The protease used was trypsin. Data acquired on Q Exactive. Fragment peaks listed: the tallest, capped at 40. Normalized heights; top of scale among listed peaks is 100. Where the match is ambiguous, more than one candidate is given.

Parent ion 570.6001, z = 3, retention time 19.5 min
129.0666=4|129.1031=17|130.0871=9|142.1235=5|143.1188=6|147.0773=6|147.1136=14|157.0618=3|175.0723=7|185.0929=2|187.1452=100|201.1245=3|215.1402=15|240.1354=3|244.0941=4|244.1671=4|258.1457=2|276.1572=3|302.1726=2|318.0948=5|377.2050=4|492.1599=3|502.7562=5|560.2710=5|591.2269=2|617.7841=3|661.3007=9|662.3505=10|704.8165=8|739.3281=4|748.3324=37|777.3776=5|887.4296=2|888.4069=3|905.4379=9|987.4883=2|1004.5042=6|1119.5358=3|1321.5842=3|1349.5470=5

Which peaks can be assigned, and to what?
- y1-H2O, 129.1031
- y1-NH3, 130.0871
- internal SS-CO, 147.0773
- y1, 147.1136
- internal SS-H2O, 157.0618
- internal SS, 175.0723
- a2, 187.1452
- internal LS, 201.1245
- b2, 215.1402
- internal QD, 244.0941
- y2-H2O, 258.1457
- y2, 276.1572
- b3, 302.1726
- internal SDD, 318.0948
- y3, 377.2050
- y8++, 502.7562
- y9++, 560.2710
- y10++, 617.7841
- y11++, 661.3007
- y5, 662.3505
- y12++, 704.8165
- y13-H2O++, 739.3281
- y13++, 748.3324
- y6, 777.3776
- y7-H2O, 887.4296
- y7-NH3, 888.4069
- y7, 905.4379
- y8-NH3, 987.4883
- y8, 1004.5042
- y9, 1119.5358
- y11, 1321.5842

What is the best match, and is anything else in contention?
TLSSSDDVQDRETEK (99%)

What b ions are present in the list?
b2 and b3.

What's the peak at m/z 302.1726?
At m/z 302.1726 the ion is b3, which denotes the first 3 residues (TLS), charge 1+.

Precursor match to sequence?
The m/z should be 570.5990 in theory, so the error is +1.9 ppm.

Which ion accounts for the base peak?
The annotation at m/z 187.1452 is a2, which stands for the first 2 residues (TL), charge 1+, minus CO.